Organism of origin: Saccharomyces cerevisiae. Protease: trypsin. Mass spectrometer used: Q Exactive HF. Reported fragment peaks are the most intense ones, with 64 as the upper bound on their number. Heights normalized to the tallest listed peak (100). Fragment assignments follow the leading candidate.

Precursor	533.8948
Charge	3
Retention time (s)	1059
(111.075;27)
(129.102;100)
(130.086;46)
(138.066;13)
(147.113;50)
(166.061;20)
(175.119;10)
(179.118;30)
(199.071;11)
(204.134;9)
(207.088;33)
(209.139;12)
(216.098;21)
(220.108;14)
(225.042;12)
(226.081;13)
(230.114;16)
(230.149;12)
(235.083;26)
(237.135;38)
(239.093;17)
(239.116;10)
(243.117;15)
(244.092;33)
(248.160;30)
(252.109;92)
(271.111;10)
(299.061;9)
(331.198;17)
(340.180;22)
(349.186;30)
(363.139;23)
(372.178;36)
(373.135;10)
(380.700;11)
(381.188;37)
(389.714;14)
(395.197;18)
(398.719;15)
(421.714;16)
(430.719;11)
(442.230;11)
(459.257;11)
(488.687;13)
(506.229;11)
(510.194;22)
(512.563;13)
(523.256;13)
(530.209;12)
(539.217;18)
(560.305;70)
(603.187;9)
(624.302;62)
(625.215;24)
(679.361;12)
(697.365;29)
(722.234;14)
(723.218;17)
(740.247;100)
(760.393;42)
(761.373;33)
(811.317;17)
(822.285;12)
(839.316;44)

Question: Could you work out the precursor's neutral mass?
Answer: It comes to 1598.663 Da, via (m/z − 1.00728) × 3.

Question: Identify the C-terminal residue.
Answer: Lysine, K.

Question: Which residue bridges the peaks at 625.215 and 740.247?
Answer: The gap amounts to 115.032; the matching residue is aspartate (D) at residue mass 115.027.

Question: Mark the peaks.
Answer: 147.113 y(1) | 248.160 y(2) | 395.197 y(3) | 523.256 y(4) | 624.302 y(5) | 381.188 y(6)(2+) | 430.719 y(7)(2+) | 252.109 b(2) | 510.194 b(4) | 625.215 b(5) | 740.247 b(6) | 839.316 b(7) | 488.687 b(8)(2+) | 539.217 b(9)(2+) | 129.102 y(1)-18 | 130.086 y(1)-17 | 230.149 y(2)-18 | 331.198 y(3)-64 | 459.257 y(4)-64 | 506.229 y(4)-17 | 560.305 y(5)-64 | 697.365 y(6)-64 | 349.186 y(6)-64(2+) | 372.178 y(6)-18(2+) | 398.719 y(7)-64(2+) | 421.714 y(7)-18(2+) | 235.083 b(2)-17 | 363.139 b(3)-18 | 722.234 b(6)-18 | 723.218 b(6)-17 | 822.285 b(7)-17 | 530.209 b(9)-18(2+) | 811.317 a(7) | 512.563 prec-64(3+) | 209.139 internal VH-28 | 216.098 internal NE-28 | 226.081 internal NE-18 | 230.114 internal TQ | 237.135 internal VH | 244.092 internal NE | 373.135 internal NEE

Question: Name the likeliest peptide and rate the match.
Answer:
  HNEEDDVHTQM(+15.99)TK, probability 0.99

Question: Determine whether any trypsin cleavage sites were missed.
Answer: None were missed.

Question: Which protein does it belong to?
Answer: ARS-binding factor 1 (ABF1, P14164), residues 220 to 232.

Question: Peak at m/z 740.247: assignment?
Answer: mz=740.247; ion=b(6); description=the first 6 residues (HNEEDD), charge 1+